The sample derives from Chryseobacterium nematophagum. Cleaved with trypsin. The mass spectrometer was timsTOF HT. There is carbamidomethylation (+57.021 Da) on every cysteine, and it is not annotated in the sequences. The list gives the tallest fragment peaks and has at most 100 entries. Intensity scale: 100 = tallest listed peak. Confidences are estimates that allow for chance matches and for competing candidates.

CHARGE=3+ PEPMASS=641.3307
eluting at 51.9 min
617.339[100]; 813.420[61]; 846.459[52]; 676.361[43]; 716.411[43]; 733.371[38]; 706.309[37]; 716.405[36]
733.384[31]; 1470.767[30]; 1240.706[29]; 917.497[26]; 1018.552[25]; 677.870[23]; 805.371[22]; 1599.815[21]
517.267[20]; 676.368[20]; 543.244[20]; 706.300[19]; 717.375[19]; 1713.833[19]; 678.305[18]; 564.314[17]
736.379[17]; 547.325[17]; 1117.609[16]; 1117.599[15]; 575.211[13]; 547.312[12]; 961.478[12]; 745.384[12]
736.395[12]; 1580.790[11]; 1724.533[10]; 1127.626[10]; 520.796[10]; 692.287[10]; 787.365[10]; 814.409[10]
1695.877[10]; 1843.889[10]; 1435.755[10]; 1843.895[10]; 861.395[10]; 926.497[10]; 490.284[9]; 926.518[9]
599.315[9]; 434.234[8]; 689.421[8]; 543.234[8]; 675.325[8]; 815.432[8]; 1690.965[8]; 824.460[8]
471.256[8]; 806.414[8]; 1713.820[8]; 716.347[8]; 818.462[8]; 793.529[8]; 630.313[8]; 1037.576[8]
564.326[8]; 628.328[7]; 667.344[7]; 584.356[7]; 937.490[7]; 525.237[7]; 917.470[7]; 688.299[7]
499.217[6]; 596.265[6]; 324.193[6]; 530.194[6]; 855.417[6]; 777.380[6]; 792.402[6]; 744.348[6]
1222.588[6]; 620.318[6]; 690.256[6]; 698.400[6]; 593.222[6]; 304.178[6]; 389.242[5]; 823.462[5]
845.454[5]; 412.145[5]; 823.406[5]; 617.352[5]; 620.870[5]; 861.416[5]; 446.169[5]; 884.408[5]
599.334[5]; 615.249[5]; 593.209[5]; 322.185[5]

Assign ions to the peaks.
389.24 (y3) | 490.28 (y4) | 525.24 (b5-H2O) | 543.24 (b5) | 678.31 (a6) | 688.30 (b6-H2O) | 706.30 (b6) | 716.35 (y6-NH3) | 733.37 (y6) | 745.38 (y13-H2O^2) | 777.38 (a7) | 787.37 (b7-H2O) | 805.37 (b7) | 846.46 (y7) | 917.50 (y8) | 1018.55 (y9) | 1117.61 (y10)

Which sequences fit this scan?
* IEGDQYVVTAINETLEK: near certain, 99%